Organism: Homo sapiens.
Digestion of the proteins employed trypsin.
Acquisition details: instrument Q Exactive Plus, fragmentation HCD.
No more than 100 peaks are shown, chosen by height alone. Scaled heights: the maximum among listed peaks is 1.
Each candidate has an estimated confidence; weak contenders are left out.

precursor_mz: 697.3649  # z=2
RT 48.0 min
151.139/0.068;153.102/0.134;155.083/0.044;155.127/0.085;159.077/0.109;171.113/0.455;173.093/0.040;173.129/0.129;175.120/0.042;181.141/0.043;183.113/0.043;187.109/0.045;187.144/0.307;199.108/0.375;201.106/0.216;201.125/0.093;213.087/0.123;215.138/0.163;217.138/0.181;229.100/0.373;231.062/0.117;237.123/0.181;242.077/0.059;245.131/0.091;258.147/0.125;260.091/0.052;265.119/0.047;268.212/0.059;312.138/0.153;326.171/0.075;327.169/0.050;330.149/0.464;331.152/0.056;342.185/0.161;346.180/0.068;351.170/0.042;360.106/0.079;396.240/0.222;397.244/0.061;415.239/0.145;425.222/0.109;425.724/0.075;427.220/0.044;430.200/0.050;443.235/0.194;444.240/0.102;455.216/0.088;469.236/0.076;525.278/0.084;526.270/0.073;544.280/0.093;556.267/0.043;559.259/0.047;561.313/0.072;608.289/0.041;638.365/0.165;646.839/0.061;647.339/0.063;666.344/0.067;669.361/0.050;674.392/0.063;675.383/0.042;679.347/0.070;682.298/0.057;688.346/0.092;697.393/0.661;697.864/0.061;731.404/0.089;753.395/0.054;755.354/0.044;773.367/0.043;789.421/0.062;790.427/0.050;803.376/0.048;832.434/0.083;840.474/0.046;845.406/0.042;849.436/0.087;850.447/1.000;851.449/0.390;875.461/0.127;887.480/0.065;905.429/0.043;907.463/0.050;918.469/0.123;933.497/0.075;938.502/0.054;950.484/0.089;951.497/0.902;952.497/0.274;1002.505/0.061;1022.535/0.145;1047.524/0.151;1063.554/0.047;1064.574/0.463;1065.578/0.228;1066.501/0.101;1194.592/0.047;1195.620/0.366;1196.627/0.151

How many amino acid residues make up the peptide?
13 residues in total.

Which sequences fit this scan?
{"TPMITPDLESGTK[Label:2H(4)]": "99%"}

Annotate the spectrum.
151.139 y1, 159.077 int(GT), 171.113 a2, 187.144 int(IT-CO), 199.108 b2, 201.106 int(PM-CO), 213.087 int(PD), 215.138 int(IT), 217.138 int(MI-CO), 229.100 int(PM), 245.131 int(MI), 312.138 b3-H2O, 326.171 int(PDL), 330.149 b3, 331.152 b3 isotope, 342.185 int(PMI), 346.180 int(MIT), 396.240 y4, 397.244 y4 isotope, 415.239 a4, 425.222 b4-H2O, 427.220 int(ITPD), 443.235 b4, 444.240 b4 isotope, 455.216 int(PDLE), 525.278 y5, 526.270 b5-H2O, 544.280 b5, 638.365 y6, 646.839 y12^2, 647.339 y12^2 isotope, 753.395 y7, 832.434 y8-H2O, 850.447 y8, 851.449 y8 isotope, 951.497 y9, 952.497 y9 isotope, 1064.574 y10, 1065.578 y10 isotope, 1195.620 y11, 1196.627 y11 isotope

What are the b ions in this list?
b2, b3, b4 and b5.

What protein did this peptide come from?
Plexin-A1 (PLXNA1, Q9UIW2), residues 1640 to 1652.